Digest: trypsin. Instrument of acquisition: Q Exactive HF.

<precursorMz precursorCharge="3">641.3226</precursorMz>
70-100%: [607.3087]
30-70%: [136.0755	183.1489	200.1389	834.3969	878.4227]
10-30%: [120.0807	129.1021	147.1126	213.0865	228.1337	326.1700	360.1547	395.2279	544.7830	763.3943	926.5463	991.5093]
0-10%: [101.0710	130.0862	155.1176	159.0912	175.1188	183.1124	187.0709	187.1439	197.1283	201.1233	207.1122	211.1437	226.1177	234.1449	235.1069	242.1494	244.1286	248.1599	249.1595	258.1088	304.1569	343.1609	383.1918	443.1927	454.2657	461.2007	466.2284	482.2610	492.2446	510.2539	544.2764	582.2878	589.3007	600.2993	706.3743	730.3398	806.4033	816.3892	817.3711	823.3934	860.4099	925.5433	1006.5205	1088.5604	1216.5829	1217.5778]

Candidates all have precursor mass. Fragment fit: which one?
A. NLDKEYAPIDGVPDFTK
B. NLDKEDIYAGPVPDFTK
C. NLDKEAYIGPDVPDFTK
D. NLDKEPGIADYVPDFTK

It is A, NLDKEYAPIDGVPDFTK. Matched ions (b and y): 18 for A, 11 for B, 14 for C and 11 for D.

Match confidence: 0.99
Assignments:
immonium F: 120.0807
y1-H2O: 129.1021
y1-NH3: 130.0862
immonium Y: 136.0755
y1: 147.1126
int. PI-CO: 183.1489
int. VP: 197.1283
a2: 200.1389
int. YA-CO: 207.1122
int. PI: 211.1437
int. PD: 213.0865
b2: 228.1337
int. YA: 235.1069
int. DK: 244.1286
y2: 248.1599
y5++: 304.1569
int. PID: 326.1700
b3: 343.1609
int. PDF: 360.1547
int. PIDG: 383.1918
y3: 395.2279
int. EYAP: 461.2007
b8++: 466.2284
int. PIDGV: 482.2610
y4-H2O: 492.2446
y4: 510.2539
y10++: 544.7830
b5-H2O: 582.2878
y5-H2O: 589.3007
b5: 600.2993
y5: 607.3087
y6: 706.3743
y7: 763.3943
a7: 806.4033
b7-H2O: 816.3892
b7-NH3: 817.3711
b7: 834.3969
y8-H2O: 860.4099
y8: 878.4227
y9: 991.5093
y10: 1088.5604
b11: 1216.5829
b11 isotope: 1217.5778